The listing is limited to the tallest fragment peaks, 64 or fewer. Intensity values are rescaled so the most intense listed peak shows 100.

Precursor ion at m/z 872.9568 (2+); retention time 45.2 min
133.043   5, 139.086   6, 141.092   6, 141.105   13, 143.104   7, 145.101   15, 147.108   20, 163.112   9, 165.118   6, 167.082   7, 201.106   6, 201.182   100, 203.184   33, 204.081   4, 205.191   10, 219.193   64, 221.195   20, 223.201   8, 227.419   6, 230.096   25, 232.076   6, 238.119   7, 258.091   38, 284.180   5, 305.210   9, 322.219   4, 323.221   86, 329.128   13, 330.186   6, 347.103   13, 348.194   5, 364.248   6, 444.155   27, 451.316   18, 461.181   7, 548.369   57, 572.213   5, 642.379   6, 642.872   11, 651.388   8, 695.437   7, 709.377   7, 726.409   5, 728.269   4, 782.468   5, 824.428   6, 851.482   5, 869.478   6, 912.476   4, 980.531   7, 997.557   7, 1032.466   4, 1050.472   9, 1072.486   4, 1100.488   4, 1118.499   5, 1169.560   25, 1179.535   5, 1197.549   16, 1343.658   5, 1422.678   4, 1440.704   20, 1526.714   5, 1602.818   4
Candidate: (itraq8)-PC(cam)ADQSSFPK(itraq8)
ID confidence: 0.99
Modifications: an iTRAQ 8-plex tag on the N-terminus, carbamidomethylation on C2 and an iTRAQ 8-plex tag on K10; Formula: C62[13C]14H121N19[15N]2O23S; Precursor mass error: -4.9 ppm; Matched intensity: 18%; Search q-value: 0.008; Termini: one end was not made by the enzyme; Residues whose order the peaks leave open: C2-D4, Q5-S6
Fragment annotation:
133.043   5 (imm. C(cam)), 139.086   6 (unknown), 141.092   6 (unknown), 141.105   13 (unknown), 143.104   7 (unknown), 145.101   15 (unknown), 147.108   20 (unknown), 163.112   9 (unknown), 165.118   6 (unknown), 167.082   7 (unknown), 201.106   6 (unknown), 201.182   100 (unknown), 203.184   33 (unknown), 204.081   4 (unknown), 205.191   10 (unknown), 219.193   64 (unknown), 221.195   20 (unknown), 223.201   8 (unknown), 227.419   6 (unknown), 230.096   25 (unknown), 232.076   6 (unknown), 238.119   7 (unknown), 258.091   38 (unknown), 284.180   5 (unknown), 305.210   9 (cleaved tag), 322.219   4 (unknown), 323.221   86 (unknown), 329.128   13 (unknown), 330.186   6 (unknown), 347.103   13 (unknown), 348.194   5 (unknown), 364.248   6 (unknown), 444.155   27 (unknown), 451.316   18 (y1), 461.181   7 (unknown), 548.369   57 (y2), 572.213   5 (unknown), 642.379   6 (unknown), 642.872   11 (unknown), 651.388   8 (unknown), 695.437   7 (y3), 709.377   7 (unknown), 726.409   5 (unknown), 728.269   4 (unknown), 782.468   5 (y4), 824.428   6 (unknown), 851.482   5 (y5-H2O), 869.478   6 (unknown), 912.476   4 (unknown), 980.531   7 (y6-NH3), 997.557   7 (y6), 1032.466   4 (b7-H2O), 1050.472   9 (b7), 1072.486   4 (unknown), 1100.488   4 (unknown), 1118.499   5 (unknown), 1169.560   25 (unknown), 1179.535   5 (b8-H2O), 1197.549   16 (b8), 1343.658   5 (y9), 1422.678   4 (unknown), 1440.704   20 (unknown), 1526.714   5 (unknown), 1602.818   4 (unknown)

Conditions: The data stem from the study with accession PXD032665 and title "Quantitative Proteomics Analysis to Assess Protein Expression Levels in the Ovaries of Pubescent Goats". Sample: Capra hircus. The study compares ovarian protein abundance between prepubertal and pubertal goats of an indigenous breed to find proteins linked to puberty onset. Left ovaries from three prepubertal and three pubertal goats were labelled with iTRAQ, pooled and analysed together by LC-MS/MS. Conditions of this sample: strain: Anhui white goat; material: ovary; itraq mix: prepubertal and pubertal ovaries. Enzymatic digestion was performed using trypsin. The peptides were measured on Q Exactive HF.